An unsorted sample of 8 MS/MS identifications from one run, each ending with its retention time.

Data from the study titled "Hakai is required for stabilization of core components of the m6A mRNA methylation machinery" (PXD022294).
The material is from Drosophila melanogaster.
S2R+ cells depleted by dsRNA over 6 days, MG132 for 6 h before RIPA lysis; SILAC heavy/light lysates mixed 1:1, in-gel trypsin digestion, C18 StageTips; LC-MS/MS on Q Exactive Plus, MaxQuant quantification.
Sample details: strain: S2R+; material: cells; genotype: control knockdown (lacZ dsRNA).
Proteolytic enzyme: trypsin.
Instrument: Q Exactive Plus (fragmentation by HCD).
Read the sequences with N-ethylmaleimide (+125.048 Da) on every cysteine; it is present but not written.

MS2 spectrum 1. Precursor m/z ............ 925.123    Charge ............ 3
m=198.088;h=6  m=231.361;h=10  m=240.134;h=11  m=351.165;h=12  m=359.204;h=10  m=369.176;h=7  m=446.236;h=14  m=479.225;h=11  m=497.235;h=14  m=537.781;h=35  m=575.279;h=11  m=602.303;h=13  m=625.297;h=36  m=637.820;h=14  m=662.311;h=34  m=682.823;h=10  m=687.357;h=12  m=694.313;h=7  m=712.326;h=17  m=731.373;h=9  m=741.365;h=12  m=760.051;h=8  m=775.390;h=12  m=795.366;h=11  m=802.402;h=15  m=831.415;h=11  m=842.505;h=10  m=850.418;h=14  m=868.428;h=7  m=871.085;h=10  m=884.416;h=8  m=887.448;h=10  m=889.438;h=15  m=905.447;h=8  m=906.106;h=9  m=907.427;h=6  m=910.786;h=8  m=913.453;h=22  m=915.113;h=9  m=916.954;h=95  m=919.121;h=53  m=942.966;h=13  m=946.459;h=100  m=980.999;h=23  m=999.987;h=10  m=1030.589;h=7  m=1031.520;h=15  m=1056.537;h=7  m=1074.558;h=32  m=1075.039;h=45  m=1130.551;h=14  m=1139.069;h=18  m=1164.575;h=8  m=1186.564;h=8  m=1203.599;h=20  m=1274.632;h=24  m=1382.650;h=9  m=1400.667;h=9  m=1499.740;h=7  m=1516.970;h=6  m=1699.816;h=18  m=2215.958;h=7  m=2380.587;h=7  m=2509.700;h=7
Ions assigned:
359.204,y3 +SPR
446.236,y4 +S
575.279,y5 +E
662.311,y6 +S
775.390,y7 +I
889.438,y8 +N
946.459,y9 +G
1074.558,y10 +K
537.781,y10^2+
1203.599,y11 +E
602.303,y11^2+
1274.632,y12 +A
637.820,y12^2+
687.357,y13^2+ +V
868.428,y17^2+
916.954,y18^2+ +P
980.999,y19^2+ +K
1031.520,y20^2+ +T
1075.039,y21^2+ +S
1139.069,y22^2+ +Q
831.415,y24^3+ +SQ
369.176,b4
497.235,b5 +Q
625.297,b6 +Q
712.326,b7 +S
1400.667,b14
1499.740,b15 +V
1699.816,b17 +AE
850.418,b17^2+
942.966,b19^2+ +KG
999.987,b20^2+ +N
1056.537,b21^2+ +I
1164.575,b23^2+ +SE
1186.564,y11-17
1130.551,y22-17^2+
351.165,b4-18
479.225,b5-18
694.313,b7-18
795.366,b8-18
1382.650,b14-18
741.365,b15-18^2+
905.447,b18-18^2+
919.121,precursor-18^3+
Potential peptides: {"(-17.03)-QLGSQQSTKPSTSSVAEKGNISESSPR": "99%"}
Elution time: 82.9 minutes

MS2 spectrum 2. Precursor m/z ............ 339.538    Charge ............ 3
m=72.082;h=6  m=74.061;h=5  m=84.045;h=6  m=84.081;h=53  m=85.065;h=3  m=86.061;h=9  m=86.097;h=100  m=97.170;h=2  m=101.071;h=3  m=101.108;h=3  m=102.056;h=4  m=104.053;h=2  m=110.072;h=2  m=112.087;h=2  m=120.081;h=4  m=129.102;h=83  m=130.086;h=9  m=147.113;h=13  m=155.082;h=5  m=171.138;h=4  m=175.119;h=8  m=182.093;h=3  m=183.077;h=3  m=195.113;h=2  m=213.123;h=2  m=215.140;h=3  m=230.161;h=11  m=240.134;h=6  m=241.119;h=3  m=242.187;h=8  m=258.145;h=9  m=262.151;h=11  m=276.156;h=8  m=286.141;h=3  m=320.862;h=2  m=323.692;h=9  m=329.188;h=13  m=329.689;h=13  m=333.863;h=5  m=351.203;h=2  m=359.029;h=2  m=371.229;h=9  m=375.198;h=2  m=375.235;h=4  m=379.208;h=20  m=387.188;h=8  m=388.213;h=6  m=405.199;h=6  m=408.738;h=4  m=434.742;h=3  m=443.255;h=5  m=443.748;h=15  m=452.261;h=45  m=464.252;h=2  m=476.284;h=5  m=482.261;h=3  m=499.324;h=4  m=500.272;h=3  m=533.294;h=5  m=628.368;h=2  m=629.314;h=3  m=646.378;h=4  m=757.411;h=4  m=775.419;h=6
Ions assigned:
147.113,y1 +K
74.061,y1^2+
276.156,y2 +E
405.199,y3 +E
533.294,y4 +K
646.378,y5 +L
323.692,y5^2+
775.419,y6 +E
388.213,y6^2+
452.261,y7^2+ +K
242.187,b2 +LK
371.229,b3 +E
129.102,y1-18
130.086,y1-17
258.145,y2-18
387.188,y3-18
628.368,y5-18
757.411,y6-18
379.208,y6-18^2+
443.255,y7-18^2+
443.748,y7-17^2+
333.863,precursor-17^3+
499.324,internal KELK
500.272,internal ELKE
84.045,E-18 immonium
84.081,K-17 immonium
86.097,L/I immonium
101.108,K immonium
102.056,E immonium
Potential peptides: {"LKELKEEK": "90%"}
Elution time: 16.3 minutes

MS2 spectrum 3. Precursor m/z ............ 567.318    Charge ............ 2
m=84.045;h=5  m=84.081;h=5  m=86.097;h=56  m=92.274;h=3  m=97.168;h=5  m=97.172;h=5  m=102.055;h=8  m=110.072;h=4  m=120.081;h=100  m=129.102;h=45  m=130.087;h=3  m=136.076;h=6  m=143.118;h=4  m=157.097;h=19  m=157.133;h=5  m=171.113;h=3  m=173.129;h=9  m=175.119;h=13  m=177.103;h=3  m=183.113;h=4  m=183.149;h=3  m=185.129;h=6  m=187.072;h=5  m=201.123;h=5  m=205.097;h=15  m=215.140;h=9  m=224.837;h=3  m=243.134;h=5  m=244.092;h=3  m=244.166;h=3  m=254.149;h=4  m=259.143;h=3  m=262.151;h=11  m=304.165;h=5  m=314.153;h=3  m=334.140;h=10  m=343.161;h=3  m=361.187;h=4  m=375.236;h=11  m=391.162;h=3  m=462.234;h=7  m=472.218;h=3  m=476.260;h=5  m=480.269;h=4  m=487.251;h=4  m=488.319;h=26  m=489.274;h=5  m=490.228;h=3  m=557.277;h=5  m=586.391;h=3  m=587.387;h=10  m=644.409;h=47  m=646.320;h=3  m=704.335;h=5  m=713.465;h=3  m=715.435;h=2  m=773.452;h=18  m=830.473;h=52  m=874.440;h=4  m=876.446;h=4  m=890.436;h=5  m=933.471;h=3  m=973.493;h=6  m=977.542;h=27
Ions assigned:
175.119,y1 +R
262.151,y2 +S
375.236,y3 +L
488.319,y4 +L
587.387,y5 +V
644.409,y6 +G
773.452,y7 +E
830.473,y8 +G
977.542,y9 +F
489.274,y9^2+
157.097,b2 +GV
304.165,b3 +F
361.187,b4 +G
490.228,b5 +E
646.320,b7 +GV
480.269,y9-18^2+
472.218,b5-18
129.102,a2
462.234,a5
173.129,internal LS-28
177.103,internal FG-28
183.113,internal LS-18
187.072,internal GE
201.123,internal LS
205.097,internal FG
244.092,internal GEG
334.140,internal FGE
343.161,internal GEGV
391.162,internal FGEG
84.045,E-18 immonium
86.097,L/I immonium
102.055,E immonium
120.081,F immonium
Potential peptides: {"GVFGEGVLLSR": "99%"}
Elution time: 146.7 minutes

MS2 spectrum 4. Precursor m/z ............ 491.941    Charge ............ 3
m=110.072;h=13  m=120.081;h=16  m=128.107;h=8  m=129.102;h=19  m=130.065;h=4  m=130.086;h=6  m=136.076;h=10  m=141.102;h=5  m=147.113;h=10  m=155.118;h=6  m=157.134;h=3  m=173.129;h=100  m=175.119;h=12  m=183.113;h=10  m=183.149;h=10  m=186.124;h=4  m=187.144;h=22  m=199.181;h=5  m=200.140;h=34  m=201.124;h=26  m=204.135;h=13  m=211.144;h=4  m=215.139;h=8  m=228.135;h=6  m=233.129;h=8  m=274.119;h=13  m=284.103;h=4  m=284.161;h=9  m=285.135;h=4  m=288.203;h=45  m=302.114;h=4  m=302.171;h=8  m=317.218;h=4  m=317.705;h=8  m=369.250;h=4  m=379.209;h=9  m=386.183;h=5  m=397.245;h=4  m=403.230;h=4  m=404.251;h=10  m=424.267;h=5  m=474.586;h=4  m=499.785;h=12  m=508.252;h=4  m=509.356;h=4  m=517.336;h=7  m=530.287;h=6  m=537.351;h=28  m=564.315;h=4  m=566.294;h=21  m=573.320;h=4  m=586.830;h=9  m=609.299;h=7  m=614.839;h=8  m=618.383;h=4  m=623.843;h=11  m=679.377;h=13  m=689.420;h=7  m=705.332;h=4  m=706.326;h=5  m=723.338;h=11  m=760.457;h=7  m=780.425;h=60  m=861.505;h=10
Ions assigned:
147.113,y1 +K
204.135,y2 +G
317.218,y3 +I
404.251,y4 +S
517.336,y5 +L
618.383,y6 +T
689.420,y7 +A
760.457,y8 +A
861.505,y9 +T
499.785,y10^2+ +H
573.320,y11^2+ +F
623.843,y12^2+ +T
228.135,b2 +NL
129.102,y1-18
130.086,y1-17
186.124,y2-18
564.315,y11-18^2+
614.839,y12-18^2+
200.140,a2
284.161,internal TLS-18
302.171,internal TLS
386.183,internal TFH
110.072,H immonium
120.081,F immonium
Potential peptides: {"NLTFHTAATLSIGK": "99%"}
Elution time: 124.1 minutes

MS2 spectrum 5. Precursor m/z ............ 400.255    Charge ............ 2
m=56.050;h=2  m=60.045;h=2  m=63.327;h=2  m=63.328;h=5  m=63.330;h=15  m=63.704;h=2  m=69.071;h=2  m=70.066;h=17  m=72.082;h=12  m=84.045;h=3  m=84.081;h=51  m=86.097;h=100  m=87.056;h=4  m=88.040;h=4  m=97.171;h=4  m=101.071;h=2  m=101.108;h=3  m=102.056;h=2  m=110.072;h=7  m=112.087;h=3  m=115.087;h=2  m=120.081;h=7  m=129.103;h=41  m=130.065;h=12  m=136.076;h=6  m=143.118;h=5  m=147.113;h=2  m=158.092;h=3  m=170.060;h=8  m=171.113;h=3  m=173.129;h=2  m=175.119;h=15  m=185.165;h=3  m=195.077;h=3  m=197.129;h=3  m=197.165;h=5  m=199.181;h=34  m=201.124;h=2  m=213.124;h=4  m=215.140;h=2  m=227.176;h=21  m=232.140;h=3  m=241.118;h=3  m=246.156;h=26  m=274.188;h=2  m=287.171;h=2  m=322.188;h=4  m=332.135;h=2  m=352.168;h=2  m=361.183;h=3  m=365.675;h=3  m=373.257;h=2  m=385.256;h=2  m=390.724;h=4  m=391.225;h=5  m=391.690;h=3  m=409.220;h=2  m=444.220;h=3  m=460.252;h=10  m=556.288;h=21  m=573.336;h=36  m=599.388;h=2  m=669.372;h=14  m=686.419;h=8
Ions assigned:
175.119,y1 +R
246.156,y2 +A
361.183,y3 +D
460.252,y4 +V
573.336,y5 +I
287.171,y5^2+
686.419,y6 +L
227.176,b2 +IL
158.092,y1-17
199.181,a2
72.082,V immonium
86.097,L/I immonium
88.040,D immonium
112.087,R-17 immonium
Potential peptides: {"ILIVDAR": "99%"}
Elution time: 91.8 minutes

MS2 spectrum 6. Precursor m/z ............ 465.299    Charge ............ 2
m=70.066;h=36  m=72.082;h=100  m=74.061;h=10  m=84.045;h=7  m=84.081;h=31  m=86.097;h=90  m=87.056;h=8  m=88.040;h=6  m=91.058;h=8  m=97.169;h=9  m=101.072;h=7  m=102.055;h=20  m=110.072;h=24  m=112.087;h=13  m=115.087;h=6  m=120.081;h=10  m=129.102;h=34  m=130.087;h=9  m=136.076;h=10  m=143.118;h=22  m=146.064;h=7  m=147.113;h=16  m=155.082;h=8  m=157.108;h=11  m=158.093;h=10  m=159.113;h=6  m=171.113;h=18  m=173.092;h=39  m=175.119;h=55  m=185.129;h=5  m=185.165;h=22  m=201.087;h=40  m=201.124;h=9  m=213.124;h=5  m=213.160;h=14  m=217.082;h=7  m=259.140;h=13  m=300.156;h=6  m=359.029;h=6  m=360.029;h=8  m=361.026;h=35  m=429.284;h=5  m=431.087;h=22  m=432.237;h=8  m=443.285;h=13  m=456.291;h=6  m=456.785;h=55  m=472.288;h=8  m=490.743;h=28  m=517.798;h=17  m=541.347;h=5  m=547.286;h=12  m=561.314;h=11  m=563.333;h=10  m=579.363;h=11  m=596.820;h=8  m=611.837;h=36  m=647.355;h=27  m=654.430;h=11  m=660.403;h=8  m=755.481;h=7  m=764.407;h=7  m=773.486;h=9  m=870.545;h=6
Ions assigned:
175.119,y1 +R
660.403,y6
773.486,y7 +L
541.347,b5
654.430,b6 +I
755.481,b7 +T
157.108,y1-18
158.093,y1-17
259.140,y2-17
456.291,precursor-18^2+
456.785,precursor-17^2+
72.082,V immonium
74.061,T immonium
86.097,L/I immonium
112.087,R-17 immonium
Potential peptides: {"RLTVAITR": "99%"}
Elution time: 65.2 minutes

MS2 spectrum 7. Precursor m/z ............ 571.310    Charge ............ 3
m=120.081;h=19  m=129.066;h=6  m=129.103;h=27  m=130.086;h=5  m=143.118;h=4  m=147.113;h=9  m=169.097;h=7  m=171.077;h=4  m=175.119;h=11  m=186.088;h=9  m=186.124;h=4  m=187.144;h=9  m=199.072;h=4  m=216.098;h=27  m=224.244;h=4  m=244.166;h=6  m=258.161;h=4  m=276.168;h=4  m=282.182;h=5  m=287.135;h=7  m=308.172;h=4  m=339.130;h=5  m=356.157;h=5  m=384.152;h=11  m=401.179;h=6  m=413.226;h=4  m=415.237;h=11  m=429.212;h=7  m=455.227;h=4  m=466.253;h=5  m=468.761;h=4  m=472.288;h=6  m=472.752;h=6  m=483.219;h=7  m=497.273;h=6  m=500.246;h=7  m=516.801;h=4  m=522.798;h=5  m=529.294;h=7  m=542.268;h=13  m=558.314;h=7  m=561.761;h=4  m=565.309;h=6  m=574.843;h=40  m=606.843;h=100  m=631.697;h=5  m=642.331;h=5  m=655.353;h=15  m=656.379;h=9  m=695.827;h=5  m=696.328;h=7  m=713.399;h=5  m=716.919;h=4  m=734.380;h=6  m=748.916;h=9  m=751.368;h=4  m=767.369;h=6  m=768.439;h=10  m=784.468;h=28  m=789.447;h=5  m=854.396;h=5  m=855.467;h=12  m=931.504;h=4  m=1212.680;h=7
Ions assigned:
175.119,y1 +R
413.226,y3 +HT
542.268,y4 +E
655.353,y5 +L
768.439,y6 +L
855.467,y7 +S
276.168,b2 +FK
472.752,b8^2+
529.294,b9^2+ +L
468.761,y8-18^2+
258.161,b2-18
565.309,precursor-18^3+
120.081,F immonium
Potential peptides: {"FKRPDNVSLLEHTR": "95%"}
Further peaks fit a co-eluting peptide: TNANVPALM(+15.99)PSKPTVR, 3+, precursor 571.31. Ions: b2 216.098, b3 287.135, b4 401.179, y4 472.288, b5 500.246, y7 784.468, y8 931.504, y11 1212.680
Elution time: 84.2 minutes

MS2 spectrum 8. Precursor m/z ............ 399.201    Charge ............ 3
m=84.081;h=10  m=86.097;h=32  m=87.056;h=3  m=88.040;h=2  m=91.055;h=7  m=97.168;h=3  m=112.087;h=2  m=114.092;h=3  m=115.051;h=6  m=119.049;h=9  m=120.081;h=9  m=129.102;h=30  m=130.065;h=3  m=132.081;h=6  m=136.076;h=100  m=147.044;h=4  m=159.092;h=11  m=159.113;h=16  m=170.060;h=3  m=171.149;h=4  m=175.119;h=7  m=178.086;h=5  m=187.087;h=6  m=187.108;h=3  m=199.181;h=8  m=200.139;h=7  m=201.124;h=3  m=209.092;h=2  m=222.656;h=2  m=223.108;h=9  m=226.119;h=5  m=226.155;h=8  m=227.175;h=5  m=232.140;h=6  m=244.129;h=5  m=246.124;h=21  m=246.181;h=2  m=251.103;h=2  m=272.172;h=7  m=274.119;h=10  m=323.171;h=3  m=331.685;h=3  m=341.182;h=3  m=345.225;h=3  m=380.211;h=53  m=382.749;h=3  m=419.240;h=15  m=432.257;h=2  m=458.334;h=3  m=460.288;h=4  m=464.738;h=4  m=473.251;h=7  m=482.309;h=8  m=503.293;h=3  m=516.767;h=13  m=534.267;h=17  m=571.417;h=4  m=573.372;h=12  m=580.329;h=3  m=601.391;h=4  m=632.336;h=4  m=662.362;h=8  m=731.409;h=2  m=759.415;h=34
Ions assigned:
175.119,y1 +R
272.172,y2 +P
419.240,y3 +F
534.267,y4 +D
662.362,y5 +K
331.685,y5^2+
759.415,y6 +P
380.211,y6^2+
473.251,y7^2+ +W
516.767,y8^2+ +S
251.103,b2 +YS
323.171,y5-17^2+
464.738,y7-17^2+
223.108,a2
226.155,internal PK
244.129,internal KD
246.124,internal SW-28
274.119,internal SW
341.182,internal PKD
84.081,K-17 immonium
88.040,D immonium
112.087,R-17 immonium
120.081,F immonium
136.076,Y immonium
159.092,W immonium
Potential peptides: {"YSWPKDFPR": "99%"}
Elution time: 118.1 minutes